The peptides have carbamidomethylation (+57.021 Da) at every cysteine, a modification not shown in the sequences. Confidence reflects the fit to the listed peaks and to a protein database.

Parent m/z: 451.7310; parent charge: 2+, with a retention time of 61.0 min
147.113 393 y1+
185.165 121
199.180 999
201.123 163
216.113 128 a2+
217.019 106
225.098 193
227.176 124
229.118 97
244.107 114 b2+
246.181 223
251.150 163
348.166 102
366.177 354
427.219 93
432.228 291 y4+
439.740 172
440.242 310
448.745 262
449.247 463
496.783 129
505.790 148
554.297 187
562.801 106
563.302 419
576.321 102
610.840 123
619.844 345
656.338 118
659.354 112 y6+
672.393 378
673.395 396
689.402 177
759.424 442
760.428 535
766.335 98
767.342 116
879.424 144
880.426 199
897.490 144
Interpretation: GWNIPMGK (less likely, 35%)
Observed mass: 901.447 Da

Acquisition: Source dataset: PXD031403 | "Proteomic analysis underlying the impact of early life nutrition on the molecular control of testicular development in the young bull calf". Biological source: Bos taurus. The protein sample was treated with trypsin for digestion. Instrument = Q Exactive; fragmentation = HCD.